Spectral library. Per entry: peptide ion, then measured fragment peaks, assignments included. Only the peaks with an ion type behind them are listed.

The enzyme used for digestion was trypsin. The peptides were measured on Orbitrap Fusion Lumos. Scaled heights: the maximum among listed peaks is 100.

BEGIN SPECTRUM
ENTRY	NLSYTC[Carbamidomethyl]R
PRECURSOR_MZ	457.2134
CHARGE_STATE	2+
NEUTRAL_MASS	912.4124
799.376: 3 [y6], 686.291: 100 [y5], 669.270: 3 [y5-NH3], 668.280: 3 [y5-H2O], 599.260: 24 [y4],
582.233: 1 [y4-NH3], 436.196: 14 [y3], 419.170: 6 [y3-NH3], 352.147: 1 [internal SYT], 335.149: 4 [y2],
334.644: 1 [y5-H2O++], 318.122: 8 [y2-NH3], 315.166: 1 [b3], 297.155: 2 [b3-H2O], 262.085: 2 [internal TC[Carbamidomethyl]],
251.103: 1 [internal SY], 228.134: 10 [b2], 223.107: 3 [internal SY-CO], 211.107: 5 [b2-NH3], 201.122: 1 [internal LS],
200.139: 56 [a2], 183.113: 12 [internal LS-H2O], 175.119: 7 [y1], 173.128: 1 [internal LS-CO], 158.092: 2 [y1-NH3],
136.076: 5 [immonium Y]
END SPECTRUM
Confidence: 99%

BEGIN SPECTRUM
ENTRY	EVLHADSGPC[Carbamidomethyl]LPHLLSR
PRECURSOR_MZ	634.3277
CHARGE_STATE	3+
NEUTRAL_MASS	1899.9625
1672.860: 6 [y15], 1559.771: 31 [y14], 1541.749: 2 [y14-H2O], 1422.714: 11 [y13], 1351.675: 7 [y12],
1236.654: 8 [y11], 1149.618: 4 [y10], 1092.597: 11 [y9], 1066.460: 7 [b10], 1048.455: 4 [b10-H2O],
1038.462: 2 [a10], 995.541: 5 [y8], 835.516: 7 [y7], 809.375: 16 [b8], 791.367: 13 [b8-H2O],
752.358: 2 [b7], 722.430: 100 [y6], 705.403: 3 [y6-NH3], 704.418: 2 [y6-H2O], 665.324: 3 [b6],
647.318: 2 [b6-H2O], 625.376: 24 [y5], 550.296: 4 [b5], 488.318: 14 [y4], 479.263: 5 [b4],
451.268: 3 [a4], 375.234: 7 [y3], 262.151: 4 [y2], 251.150: 5 [internal LH], 235.119: 7 [internal PH],
229.118: 6 [b2], 223.155: 2 [internal LH-CO], 209.103: 4 [internal HA], 207.124: 2 [internal PH-CO], 201.123: 8 [a2],
175.119: 5 [y1], 110.071: 15 [immonium H]
END SPECTRUM
Confidence: 99%

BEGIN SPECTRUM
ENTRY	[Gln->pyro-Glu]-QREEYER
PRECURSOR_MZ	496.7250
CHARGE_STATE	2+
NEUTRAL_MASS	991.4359
864.387: 6 [y6-NH3], 818.330: 76 [b6], 790.334: 44 [a6], 725.308: 65 [y5], 707.299: 25 [y5-H2O],
689.287: 60 [b5], 671.281: 4 [b5-H2O], 661.296: 12 [a5], 596.268: 41 [y4], 578.254: 13 [y4-H2O],
526.224: 60 [b4], 509.197: 9 [b4-NH3], 467.224: 58 [y3], 450.200: 4 [y3-NH3], 397.182: 9 [b3],
380.156: 18 [b3-NH3], 369.187: 8 [a3], 304.160: 23 [y2], 293.114: 4 [internal EY], 287.133: 7 [y2-NH3],
286.149: 6 [y2-H2O], 268.140: 29 [b2], 259.094: 6 [internal EE], 251.114: 30 [b2-NH3], 241.081: 7 [internal EE-H2O],
240.146: 10 [a2], 175.119: 100 [y1], 158.092: 19 [y1-NH3], 136.076: 20 [immonium Y], 112.087: 14 [immonium R-NH3],
102.055: 20 [immonium E]
END SPECTRUM
Confidence: 99%

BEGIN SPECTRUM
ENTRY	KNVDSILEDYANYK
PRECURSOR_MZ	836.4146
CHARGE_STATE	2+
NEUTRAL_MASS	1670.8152
1429.688: 18 [y12], 1330.621: 41 [y11], 1215.586: 38 [y10], 1128.556: 18 [y9], 1015.477: 65 [y8],
1014.508: 29 [b9], 902.387: 32 [y7], 773.345: 34 [y6], 770.436: 10 [b7], 658.316: 47 [y5],
657.350: 22 [b6], 639.340: 10 [b6-H2O], 629.362: 11 [a6], 526.257: 8 [b5-H2O], 495.256: 33 [y4],
478.229: 10 [y4-NH3], 464.178: 8 [internal DYAN], 457.241: 22 [b4], 440.213: 8 [b4-NH3], 429.234: 34 [internal DSIL],
424.218: 51 [y3], 416.176: 9 [internal NVDS], 407.190: 15 [y3-NH3], 358.162: 15 [internal LED], 350.134: 9 [internal DYA],
349.149: 12 [internal YAN], 342.212: 22 [b3], 325.187: 8 [b3-NH3], 324.203: 17 [b3-H2O], 316.149: 69 [internal DSI],
314.216: 10 [a3], 310.175: 44 [y2], 298.139: 75 [internal DSI-H2O], 243.146: 22 [b2], 226.118: 26 [b2-NH3],
214.119: 10 [internal NV], 203.065: 9 [internal DS], 186.124: 16 [internal NV-CO], 147.112: 35 [y1], 136.076: 57 [immonium Y],
130.086: 15 [y1-NH3], 129.102: 100 [y1-H2O], 101.107: 13 [a1]
END SPECTRUM
Confidence: 99%